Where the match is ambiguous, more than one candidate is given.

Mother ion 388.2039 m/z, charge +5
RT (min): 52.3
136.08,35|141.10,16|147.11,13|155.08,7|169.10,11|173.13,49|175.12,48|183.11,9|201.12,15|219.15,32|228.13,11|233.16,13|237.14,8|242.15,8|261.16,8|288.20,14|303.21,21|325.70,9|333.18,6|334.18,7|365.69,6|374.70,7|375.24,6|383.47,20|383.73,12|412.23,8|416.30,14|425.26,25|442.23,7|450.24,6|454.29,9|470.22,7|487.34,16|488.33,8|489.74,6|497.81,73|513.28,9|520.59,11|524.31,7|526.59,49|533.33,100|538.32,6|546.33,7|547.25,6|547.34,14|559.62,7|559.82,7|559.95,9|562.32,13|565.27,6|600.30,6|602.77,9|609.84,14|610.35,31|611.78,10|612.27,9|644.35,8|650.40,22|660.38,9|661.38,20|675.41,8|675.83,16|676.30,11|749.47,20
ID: IFVGGIKEDTEE(cam)HHLR [about even, 40%]; or LFVGGIKEDTEE(cam)HHLR [about even, 40%]; or IFVGGIKEDTE(cam)EHHLR [less likely, 10%]
Identified fragments, taking the likeliest candidate: y1 (175.12) | y2 (288.20) | y3 (425.26) | y4 (562.32) | y5^2 (374.70) | y7^2 (489.74) | y8^2 (547.25) | y9^2 (611.78) | y10^2 (675.83) | y13^3 (526.59) | y14^3 (559.62) | b2 (261.16) | y5-H2O^2 (365.69) | y9-H2O^2 (602.77) | a2 (233.16) | int(GGI) (228.13) | y14^3 iso1 (559.95)

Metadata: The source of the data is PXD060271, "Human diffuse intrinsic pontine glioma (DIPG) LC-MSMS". Sample organism: Homo sapiens. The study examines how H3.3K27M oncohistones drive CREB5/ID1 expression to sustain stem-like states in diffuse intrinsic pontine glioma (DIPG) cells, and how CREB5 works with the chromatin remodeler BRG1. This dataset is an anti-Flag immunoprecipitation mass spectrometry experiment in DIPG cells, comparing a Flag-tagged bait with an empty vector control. Sample conditions: material: cells; extract: anti-Flag immunoprecipitation. The peptides result from digestion with trypsin. Tandem mass spectra were obtained on Q Exactive HF by means of HCD fragmentation.